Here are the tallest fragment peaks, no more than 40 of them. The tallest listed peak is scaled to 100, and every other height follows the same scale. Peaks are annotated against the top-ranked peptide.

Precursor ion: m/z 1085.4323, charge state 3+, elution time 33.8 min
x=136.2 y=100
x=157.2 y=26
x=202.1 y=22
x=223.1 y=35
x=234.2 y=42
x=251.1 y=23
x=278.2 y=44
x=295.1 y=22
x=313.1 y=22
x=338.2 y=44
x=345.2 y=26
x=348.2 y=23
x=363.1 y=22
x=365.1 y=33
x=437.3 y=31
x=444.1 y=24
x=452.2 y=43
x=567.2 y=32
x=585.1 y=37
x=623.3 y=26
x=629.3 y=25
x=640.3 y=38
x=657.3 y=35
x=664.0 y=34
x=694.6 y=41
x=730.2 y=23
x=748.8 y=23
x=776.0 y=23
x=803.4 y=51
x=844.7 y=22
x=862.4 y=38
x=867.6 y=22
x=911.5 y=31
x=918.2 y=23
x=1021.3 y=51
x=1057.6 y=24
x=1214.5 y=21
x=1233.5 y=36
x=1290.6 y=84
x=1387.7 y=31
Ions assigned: 234.2 -> y2 +SK, 363.1 -> y3 +E, 640.3 -> y5 +NY, 803.4 -> y6 +Y, 1233.5 -> y12, 1290.6 -> y13 +G, 1387.7 -> y14 +P, 694.6 -> y14(2+), 1021.3 -> y20(2+), 657.3 -> b6, 1214.5 -> b11, 345.2 -> y3-H2O, 623.3 -> y5-NH3, 867.6 -> y17-H2O(2+), 629.3 -> a6, 136.2 -> immonium Y
Rank 1: GYNHGQGSYSYSN(+0.98)SYNSPGGGGGSDYNYESK
Posterior probability: 35%
Other candidates: GYNHGQGSYSYSNSYN(+0.98)SPGGGGGSDYNYESK - 35%; GYNHGQGSYSYSNSYNSPGGGGGSDYNYESK picked at isotope +1 - 10%; something unlisted - 20%
From protein: Interleukin enhancer-binding factor 3 (ILF3, Q12906)
Position in protein: 776-806
Organism: Homo sapiens
Measured neutral mass: 3253.275 Da

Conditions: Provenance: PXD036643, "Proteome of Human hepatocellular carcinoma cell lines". The specimen is from Homo sapiens. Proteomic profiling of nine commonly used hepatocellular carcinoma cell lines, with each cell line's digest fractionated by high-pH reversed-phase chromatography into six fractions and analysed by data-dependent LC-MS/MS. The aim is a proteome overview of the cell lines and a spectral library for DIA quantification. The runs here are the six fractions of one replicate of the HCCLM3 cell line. Conditions of this sample: run type: fraction series; strain: HCCLM3; material: cultured cells; health: hepatocellular carcinoma; medium: DMEM with 10% fetal bovine serum; extract: whole-cell lysate tryptic peptides, high-pH reversed-phase fractionated; fraction: 3. Digestion was done with trypsin. Fragmentation was carried out by HCD, with Q Exactive HF as the instrument. Fragment tolerance: 0.5 m/z.